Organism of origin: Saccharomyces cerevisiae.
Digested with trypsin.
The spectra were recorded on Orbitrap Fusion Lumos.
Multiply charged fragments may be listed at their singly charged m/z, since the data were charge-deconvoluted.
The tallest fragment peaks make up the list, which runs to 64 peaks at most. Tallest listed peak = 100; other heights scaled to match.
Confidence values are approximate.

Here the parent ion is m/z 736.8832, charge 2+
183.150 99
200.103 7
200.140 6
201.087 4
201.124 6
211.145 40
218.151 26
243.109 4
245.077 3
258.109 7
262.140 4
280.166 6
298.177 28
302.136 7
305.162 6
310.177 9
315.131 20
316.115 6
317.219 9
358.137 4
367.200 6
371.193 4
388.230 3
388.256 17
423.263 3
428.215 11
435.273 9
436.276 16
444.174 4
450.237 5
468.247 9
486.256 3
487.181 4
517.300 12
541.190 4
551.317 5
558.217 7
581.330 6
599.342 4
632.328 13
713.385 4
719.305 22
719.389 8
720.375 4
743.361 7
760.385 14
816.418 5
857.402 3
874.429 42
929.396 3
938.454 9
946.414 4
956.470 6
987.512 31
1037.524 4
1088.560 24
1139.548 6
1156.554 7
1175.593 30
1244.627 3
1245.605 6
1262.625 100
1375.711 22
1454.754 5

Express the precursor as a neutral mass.
1471.752 Da, i.e. (m/z − 1.00728) × 2.

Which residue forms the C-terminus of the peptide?
K = lysine.

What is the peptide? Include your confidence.
PLSSTLNQDEAVAK, probability 0.99

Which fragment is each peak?
- 183.15: a2
- 200.14: y2-H2O
- 201.09: internal-EA
- 201.12: y2-NH3
- 211.15: b2
- 218.15: y2
- 243.11: internal-NQ
- 245.08: internal-DE
- 280.17: b3-H2O
- 298.18: b3
- 316.12: internal-DEA
- 317.22: y3
- 358.14: internal-NQD
- 367.20: b4-H2O
- 371.19: internal-EAVA
- 388.26: y4
- 444.17: internal-QDEA
- 468.25: b5-H2O
- 486.26: b5
- 487.18: internal-NQDE
- 517.30: y5
- 581.33: b6-H2O
- 599.34: b6
- 632.33: y6
- 713.39: b7
- 743.36: y7-NH3
- 760.39: y7
- 857.40: y8-NH3
- 874.43: y8
- 938.45: b9-H2O
- 956.47: b9
- 987.51: y9
- 1088.56: y10
- 1156.55: b11
- 1175.59: y11
- 1245.61: y12-NH3
- 1262.63: y12
- 1375.71: y13